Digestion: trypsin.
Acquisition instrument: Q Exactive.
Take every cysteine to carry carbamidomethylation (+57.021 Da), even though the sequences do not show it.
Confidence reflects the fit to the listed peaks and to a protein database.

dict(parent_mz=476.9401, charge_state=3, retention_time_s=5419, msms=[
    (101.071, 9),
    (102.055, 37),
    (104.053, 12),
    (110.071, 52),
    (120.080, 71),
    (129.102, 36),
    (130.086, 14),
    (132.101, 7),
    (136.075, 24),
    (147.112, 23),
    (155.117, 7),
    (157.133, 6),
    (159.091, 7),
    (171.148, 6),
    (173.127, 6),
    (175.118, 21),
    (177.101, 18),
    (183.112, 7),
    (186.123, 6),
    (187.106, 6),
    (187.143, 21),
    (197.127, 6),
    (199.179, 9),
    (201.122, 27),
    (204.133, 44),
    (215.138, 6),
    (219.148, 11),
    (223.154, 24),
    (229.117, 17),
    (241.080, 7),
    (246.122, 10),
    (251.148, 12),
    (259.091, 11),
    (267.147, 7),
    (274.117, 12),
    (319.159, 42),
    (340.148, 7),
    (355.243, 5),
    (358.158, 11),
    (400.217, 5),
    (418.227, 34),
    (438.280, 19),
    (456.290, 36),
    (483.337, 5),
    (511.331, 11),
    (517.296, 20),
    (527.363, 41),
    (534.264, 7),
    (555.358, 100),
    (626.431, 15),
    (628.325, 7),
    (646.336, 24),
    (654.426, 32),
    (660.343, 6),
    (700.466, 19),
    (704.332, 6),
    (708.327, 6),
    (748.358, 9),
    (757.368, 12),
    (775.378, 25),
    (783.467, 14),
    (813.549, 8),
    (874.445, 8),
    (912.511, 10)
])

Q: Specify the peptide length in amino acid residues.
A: Length: 13 residues.

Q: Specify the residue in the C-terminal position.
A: That is lysine (K).

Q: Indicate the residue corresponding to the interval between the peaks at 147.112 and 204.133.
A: The spacing comes out at 57.021. That corresponds to glycine (G), residue mass 57.021.

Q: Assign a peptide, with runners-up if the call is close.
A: RVVTVVEEVVDGK, probability 0.99

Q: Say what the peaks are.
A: 102.055 is imm. E, 120.080 is b2-NH3²⁺, 129.102 is y1-H2O, 130.086 is y1-NH3, 147.112 is y1, 173.127 is internal VT-CO, 183.112 is internal VT-H2O, 186.123 is y2-H2O, 187.106 is y2-NH3, 201.122 is internal VT, 204.133 is y2, 229.117 is internal VE, 241.080 is internal EE-H2O, 259.091 is internal EE, 319.159 is y3, 340.148 is internal VEE-H2O, 355.243 is b3, 358.158 is internal VEE, 400.217 is y4-H2O, 418.227 is y4, 438.280 is b4-H2O, 456.290 is b4, 517.296 is y5, 527.363 is a5, 555.358 is b5, 626.431 is a6, 628.325 is y6-H2O, 646.336 is y6, 654.426 is b6, 757.368 is y7-H2O, 775.378 is y7, 783.467 is b7, 874.445 is y8, 912.511 is b8

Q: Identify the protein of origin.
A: Keratin, type I cytoskeletal 13-like (LOC115575999, A0A671WDD1), residues 426 to 438.

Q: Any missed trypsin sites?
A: The peptide has 1, after R1.

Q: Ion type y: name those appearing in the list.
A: y1, y2, y3, y4, y5, y6, y7 and y8.

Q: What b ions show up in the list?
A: b3, b4, b5, b6, b7 and b8.